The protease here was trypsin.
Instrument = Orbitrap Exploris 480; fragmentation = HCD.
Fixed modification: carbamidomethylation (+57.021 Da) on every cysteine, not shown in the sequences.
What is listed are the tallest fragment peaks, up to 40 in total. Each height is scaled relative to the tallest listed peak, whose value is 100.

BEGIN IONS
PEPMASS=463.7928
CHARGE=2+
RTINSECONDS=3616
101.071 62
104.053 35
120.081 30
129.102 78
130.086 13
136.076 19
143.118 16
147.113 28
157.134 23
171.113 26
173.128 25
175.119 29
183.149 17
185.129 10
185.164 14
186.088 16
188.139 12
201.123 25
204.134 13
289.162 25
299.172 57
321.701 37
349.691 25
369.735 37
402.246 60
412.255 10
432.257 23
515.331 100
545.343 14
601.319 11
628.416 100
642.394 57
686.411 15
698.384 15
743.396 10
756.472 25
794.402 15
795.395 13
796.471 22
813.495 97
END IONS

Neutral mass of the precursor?
925.571 Da, which is the difference m/z − 1.00728 multiplied by 2.

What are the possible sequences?
1. LGQLLLNR, probability 99%

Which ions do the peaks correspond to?
101.071: immonium Q
143.118: a2
171.113: b2
175.119: y1
186.088: int(GQ)
289.162: y2
299.172: b3
402.246: y3
412.255: b4
515.331: y4
628.416: y5
756.472: y6
796.471: y7-17
813.495: y7

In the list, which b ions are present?
b2, b3 and b4.

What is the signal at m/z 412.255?
The ion b4 gives the peak at m/z 412.255; it corresponds to the first 4 residues (LGQL), charge 1+.

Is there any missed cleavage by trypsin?
None were missed.

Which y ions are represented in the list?
y1, y2, y3, y4, y5, y6 and y7.